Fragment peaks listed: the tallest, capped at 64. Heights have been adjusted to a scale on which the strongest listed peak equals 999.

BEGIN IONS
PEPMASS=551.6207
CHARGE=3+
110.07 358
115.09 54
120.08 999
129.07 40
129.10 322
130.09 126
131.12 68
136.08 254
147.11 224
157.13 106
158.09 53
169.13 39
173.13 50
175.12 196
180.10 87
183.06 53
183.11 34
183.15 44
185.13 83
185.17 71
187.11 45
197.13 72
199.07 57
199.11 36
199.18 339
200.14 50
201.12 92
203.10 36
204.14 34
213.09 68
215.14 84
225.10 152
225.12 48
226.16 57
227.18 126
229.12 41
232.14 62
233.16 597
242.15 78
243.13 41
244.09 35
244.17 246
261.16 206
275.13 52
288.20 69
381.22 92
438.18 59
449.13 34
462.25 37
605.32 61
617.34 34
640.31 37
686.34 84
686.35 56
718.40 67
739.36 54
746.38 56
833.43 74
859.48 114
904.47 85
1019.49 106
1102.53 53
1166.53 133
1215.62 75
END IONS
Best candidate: FIIIM(ox)DADLSHHPK (confident, 99%)
Modified residues: oxidation on M5
Monoisotopic mass: 1651.8392 Da
Precursor mass error: +0.6 ppm
Explained intensity: 66%
Cleavages seen: 11 of 13
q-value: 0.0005
Species: Spodoptera frugiperda
Neutral mass: 1651.840 Da
Specificity: one end was not made by the enzyme
Order taken from the database: F1-I2, S10-H11
Fragment annotation:
Imm-F: 120.08
a2: 233.16
Imm-H: 110.07
internal II-CO: 199.18
y1-H2O: 129.10
y2: 244.17
y1: 147.11
b2: 261.16
internal SH: 225.10
y10: 1166.53
internal II: 227.18
y1-NH3: 130.09
y9: 1019.49
y3: 381.22
internal LS: 201.12
y8: 904.47
y11-CH4SO: 1215.62
y7: 833.43
y6: 718.40
y5: 605.32
y2-H2O: 226.16
y10-CH4SO: 1102.53
internal HH: 275.13
internal LS-CO: 173.13
internal DL: 229.12
y11^2: 640.31
internal M(ox)DAD: 449.13
internal LS-H2O: 183.11

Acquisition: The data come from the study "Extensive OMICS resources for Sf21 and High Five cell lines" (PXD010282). Species in the dataset: Spodoptera frugiperda and Trichoplusia ni. The peptides result from digestion with trypsin. Peaks come from MaxQuant's processed lists, in which most multiply charged fragments are given as 1+.